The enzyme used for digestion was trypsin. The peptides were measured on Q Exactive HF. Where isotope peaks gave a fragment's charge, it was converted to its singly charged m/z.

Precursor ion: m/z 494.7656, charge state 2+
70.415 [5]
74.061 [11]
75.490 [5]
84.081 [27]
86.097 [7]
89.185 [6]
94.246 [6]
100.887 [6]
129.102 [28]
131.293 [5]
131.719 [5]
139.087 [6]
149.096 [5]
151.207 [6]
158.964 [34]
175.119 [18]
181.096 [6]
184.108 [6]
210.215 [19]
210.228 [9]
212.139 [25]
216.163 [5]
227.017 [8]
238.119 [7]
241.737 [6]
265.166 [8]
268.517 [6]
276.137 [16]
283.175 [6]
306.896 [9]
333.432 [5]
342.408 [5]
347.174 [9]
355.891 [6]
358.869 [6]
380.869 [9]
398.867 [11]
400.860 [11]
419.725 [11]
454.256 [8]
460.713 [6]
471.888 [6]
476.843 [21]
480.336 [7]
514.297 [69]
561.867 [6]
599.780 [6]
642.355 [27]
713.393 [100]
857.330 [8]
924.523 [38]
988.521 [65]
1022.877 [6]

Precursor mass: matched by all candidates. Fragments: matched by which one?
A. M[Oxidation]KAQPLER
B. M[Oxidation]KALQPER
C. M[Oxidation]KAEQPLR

The answer is A. Matching b and y ions: 7 for A, 5 for B and 5 for C.

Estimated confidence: high
Fragment matches:
* 84.081 = Imm-K-NH3
* 86.097 = Imm-L/I
* 175.119 = y1
* 212.139 = b2-CH4SO
* 238.119 = b4++
* 276.137 = b2
* 283.175 = b3-CH4SO
* 347.174 = b3
* 514.297 = y4
* 642.355 = y5
* 713.393 = y6
* 988.521 = precursor